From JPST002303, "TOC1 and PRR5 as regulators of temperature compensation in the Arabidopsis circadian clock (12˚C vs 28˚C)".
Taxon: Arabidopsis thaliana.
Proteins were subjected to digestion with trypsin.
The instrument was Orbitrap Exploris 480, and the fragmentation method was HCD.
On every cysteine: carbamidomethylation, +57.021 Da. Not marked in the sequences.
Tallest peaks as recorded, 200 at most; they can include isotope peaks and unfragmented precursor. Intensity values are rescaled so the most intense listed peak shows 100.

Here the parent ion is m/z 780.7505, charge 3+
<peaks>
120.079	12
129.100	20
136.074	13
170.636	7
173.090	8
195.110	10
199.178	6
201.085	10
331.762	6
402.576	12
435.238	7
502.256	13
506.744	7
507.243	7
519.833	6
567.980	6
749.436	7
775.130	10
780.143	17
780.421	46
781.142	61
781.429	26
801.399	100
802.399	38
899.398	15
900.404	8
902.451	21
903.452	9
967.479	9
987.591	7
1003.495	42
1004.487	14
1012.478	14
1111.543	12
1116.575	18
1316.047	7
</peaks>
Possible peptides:
* EALNNDIELVLLTTPTTPTER	90%
Modified residues: none | Formula: C101H170N26O37 | Bonds covered: 9 of 20 | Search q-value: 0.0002 | Measured neutral mass: 2339.230 Da | Residues whose order the peaks leave open: E1-A2, L3-E8, P15-T17, P18-R21
What each peak is: 173.090 a2; 201.085 b2; 502.256 y4; 801.399 y7; 802.399 y7 iso1; 899.398 b8; 900.404 b8 iso1; 902.451 y8; 903.452 y8 iso1; 1003.495 y9; 1012.478 b9; 1111.543 b10; 1116.575 y10